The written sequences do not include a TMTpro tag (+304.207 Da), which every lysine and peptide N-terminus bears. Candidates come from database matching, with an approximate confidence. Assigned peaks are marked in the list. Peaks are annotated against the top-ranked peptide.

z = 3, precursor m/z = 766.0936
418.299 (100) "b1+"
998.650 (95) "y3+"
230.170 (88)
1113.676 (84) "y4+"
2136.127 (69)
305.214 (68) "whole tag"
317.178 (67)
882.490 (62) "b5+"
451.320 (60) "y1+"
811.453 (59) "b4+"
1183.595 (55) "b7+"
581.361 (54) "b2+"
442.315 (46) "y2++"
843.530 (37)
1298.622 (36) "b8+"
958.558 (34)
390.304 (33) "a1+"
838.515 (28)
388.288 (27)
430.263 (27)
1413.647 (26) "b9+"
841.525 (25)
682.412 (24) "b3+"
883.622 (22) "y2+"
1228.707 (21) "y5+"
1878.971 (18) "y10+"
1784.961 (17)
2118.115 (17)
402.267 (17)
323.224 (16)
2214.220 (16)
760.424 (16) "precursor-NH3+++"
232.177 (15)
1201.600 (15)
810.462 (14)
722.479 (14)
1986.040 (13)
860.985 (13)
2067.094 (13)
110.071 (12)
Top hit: LYTEAWDN(deam)DKK
Assignment confidence: high, 99%
Mods: deamidation on N8
Formula: C86[13C]21H165N17[15N]6O31
Calculated monoisotopic mass: 2295.2568 Da
Precursor mass error: +0.9 ppm
Intensity explained: 60%
Bond coverage: 10 of 10
Protein match: Nebulin (Neb, A0A571BF58)
Taxon: Mus musculus
Observed mass: 2295.259 Da
Residues whose order the peaks leave open: none

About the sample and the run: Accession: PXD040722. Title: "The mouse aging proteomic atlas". Taxon: Mus musculus. The sample: strain: C57BL/6J; genotype: wild type; mixed in run: ages 6, 15, 24 and 30 months. The proteins were cleaved with trypsin. The experiment used Orbitrap Fusion Lumos as its mass spectrometer.